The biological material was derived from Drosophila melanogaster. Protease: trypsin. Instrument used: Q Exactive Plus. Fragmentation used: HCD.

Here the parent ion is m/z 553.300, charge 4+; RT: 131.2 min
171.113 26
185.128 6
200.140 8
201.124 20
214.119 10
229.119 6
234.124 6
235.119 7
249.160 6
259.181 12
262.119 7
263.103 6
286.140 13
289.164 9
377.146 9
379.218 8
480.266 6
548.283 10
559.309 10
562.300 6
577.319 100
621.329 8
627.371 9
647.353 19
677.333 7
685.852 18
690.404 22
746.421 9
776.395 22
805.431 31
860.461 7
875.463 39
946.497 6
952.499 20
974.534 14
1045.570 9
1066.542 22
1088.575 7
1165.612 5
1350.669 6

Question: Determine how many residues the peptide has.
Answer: 20 residues long.

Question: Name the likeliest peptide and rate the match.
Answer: GLDIPHVDVVVNFDIPTHSK[Label:13C(6)15N(2)]
Match probability: 99%

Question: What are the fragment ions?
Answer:
379.218	y_3
480.266	y_4
577.319	y_5
289.164	y_5^2
690.404	y_6
805.431	y_7
952.499	y_8
1066.542	y_9
1165.612	y_10
171.113	b_2
286.140	b_3
946.497	b_9
1045.570	b_10
559.309	y_5-H2O
621.329	b_12-NH3^2
201.124	internal LD-CO
214.119	internal VN
229.119	internal LD
234.124	internal NF-CO
235.119	internal PH
262.119	internal NF
263.103	internal FD
377.146	internal NFD
548.283	internal PHVDV
647.353	internal PHVDVV